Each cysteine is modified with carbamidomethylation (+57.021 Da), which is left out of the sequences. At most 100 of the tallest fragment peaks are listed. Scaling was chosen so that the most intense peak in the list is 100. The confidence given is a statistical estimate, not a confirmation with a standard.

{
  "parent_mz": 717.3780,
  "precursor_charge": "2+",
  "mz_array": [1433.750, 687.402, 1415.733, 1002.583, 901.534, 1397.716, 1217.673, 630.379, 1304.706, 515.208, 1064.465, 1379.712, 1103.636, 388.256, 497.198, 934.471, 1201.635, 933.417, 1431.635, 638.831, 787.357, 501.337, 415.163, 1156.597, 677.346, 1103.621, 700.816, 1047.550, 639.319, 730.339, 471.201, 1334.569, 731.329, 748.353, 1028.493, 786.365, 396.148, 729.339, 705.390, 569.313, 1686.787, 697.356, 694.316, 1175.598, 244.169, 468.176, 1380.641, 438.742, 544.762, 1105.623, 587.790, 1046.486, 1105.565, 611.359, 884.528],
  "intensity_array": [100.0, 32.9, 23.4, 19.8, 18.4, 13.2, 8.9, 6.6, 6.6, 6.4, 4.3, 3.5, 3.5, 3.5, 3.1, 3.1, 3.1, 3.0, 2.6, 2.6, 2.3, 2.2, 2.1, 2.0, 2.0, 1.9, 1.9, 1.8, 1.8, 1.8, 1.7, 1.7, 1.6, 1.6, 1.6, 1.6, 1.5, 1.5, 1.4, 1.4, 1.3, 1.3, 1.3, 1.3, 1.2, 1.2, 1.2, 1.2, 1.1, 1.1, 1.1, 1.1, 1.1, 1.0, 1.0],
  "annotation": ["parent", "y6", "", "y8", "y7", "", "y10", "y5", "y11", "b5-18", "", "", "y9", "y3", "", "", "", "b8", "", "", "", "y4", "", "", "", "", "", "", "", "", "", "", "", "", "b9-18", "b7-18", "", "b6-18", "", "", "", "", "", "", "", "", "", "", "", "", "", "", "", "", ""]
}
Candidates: {"ESNTTK(+86.04)GELQLK": "fairly high, 90%"}
Modifications: hydroxyisobutyrylation on K6; Chemical formula: C60H104N16O24; Calculated mass: 1432.7409 Da; Precursor mass error: +0.4 ppm; Cleavages seen: 9 of 11; From protein: Nucleoprotein TPR (Tpr, F6ZDS4); Species: Mus musculus; Observed mass: 1432.741 Da; Stretches of unproven order: Q10-K12

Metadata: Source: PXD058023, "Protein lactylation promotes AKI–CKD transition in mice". The analysed material came from Mus musculus. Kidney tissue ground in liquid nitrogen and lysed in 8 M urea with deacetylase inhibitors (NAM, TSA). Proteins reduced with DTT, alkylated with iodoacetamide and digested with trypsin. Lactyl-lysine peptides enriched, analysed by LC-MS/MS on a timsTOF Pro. Recorded for this sample: material: kidney. Digestion: trypsin. Instrument | timsTOF Pro. The software merged each recognised isotope cluster into one peak at charge 1.